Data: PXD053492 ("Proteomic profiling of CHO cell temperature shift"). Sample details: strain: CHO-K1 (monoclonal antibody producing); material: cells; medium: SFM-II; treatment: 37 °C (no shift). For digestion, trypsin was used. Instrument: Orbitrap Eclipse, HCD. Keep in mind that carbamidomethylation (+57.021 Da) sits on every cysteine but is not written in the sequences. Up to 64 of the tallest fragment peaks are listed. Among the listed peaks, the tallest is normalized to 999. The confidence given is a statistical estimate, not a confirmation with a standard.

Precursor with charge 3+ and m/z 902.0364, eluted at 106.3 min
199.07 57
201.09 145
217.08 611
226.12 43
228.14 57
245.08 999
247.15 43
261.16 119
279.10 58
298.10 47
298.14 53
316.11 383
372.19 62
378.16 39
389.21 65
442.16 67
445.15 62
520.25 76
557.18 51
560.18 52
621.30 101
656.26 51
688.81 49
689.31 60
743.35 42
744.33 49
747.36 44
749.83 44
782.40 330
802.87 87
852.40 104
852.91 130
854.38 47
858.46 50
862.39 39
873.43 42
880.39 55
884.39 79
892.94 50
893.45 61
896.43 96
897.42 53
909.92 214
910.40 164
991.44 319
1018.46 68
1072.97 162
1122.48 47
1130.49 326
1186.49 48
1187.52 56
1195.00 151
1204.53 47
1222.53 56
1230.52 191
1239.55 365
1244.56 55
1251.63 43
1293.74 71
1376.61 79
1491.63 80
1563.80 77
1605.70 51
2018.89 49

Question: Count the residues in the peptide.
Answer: 22 amino acid residues.

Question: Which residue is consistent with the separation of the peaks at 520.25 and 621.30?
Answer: Spacing 101.05 -> threonine (T), residue mass 101.05.

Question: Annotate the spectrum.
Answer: 261.16 y(2) +NK, 389.21 y(3) +Q, 520.25 y(4) +M, 621.30 y(5) +T, 896.43 y(7) +FQ, 1239.55 y(10) +PMD, 1376.61 y(11) +H, 688.81 y(11)(2+), 1491.63 y(12) +D, 802.87 y(13)(2+) +I, 852.40 y(14)(2+) +V, 909.92 y(15)(2+) +D, 991.44 y(16)(2+) +Y, 1072.97 y(17)(2+) +Y, 1130.49 y(18)(2+) +D, 1195.00 y(19)(2+) +E, 1230.52 y(20)(2+) +A, 245.08 b(2) +DE, 316.11 b(3) +A, 445.15 b(4) +E, 560.18 b(5) +D, 372.19 y(3)-NH3, 1222.53 y(10)-NH3, 1186.49 y(19)-NH3(2+), 298.10 b(3)-H2O, 217.08 a(2), 201.09 int. EA, 279.10 int. DY, 378.16 int. YDV, 689.31 y(11)(2+) iso1

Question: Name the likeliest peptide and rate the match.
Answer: DEAEDYYDVIDHPMDFQTMQNK (confidence 90%)

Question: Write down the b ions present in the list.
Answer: b2, b3, b4 and b5.